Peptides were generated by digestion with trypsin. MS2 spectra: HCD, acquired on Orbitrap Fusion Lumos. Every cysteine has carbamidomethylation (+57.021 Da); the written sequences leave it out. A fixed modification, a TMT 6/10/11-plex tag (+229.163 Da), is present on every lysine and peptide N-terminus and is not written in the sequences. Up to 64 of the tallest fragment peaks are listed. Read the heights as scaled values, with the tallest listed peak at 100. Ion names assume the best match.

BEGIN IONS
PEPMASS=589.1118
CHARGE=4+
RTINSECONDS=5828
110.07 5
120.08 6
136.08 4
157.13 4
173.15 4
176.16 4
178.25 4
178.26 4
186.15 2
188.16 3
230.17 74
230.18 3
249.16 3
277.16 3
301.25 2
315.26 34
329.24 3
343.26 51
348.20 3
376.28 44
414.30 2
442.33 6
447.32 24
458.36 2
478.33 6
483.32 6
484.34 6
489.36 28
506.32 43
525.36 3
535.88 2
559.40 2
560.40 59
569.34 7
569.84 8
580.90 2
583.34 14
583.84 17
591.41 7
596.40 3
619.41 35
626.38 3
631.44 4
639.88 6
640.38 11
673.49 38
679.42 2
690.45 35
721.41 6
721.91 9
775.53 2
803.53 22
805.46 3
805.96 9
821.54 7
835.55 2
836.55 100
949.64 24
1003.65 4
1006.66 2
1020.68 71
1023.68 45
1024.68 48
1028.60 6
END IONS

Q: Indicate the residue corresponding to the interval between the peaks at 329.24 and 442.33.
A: The two peaks differ by 113.09; this matches leucine or isoleucine (L/I), residue mass 113.08.

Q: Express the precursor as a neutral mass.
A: 2352.418 Da, i.e. (m/z − 1.00728) × 4.

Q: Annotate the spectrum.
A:
110.07 immonium H
136.08 immonium Y
230.17 cleaved tag
301.25 a1+
329.24 b1+
376.28 y1+
442.33 b2+
447.32 y2+
560.40 y3+
583.34 b11++
583.84 b11++ 13C
631.44 y4+
639.88 b12++
721.41 b13++
721.91 b13++ 13C
805.46 b15++
1028.60 b10+

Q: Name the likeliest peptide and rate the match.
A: {"VIVTGGGTGGHIYPALAIAK": 0.99}

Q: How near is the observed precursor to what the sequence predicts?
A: The mass error is +10.4 ppm, as the calculated m/z is 589.1057.

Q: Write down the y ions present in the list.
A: y1, y2, y3 and y4.

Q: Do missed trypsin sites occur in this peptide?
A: No missed sites.

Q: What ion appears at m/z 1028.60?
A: The signal at m/z 1028.60 is annotated b10+: the first 10 residues (VIVTGGGTGG), charge 1+.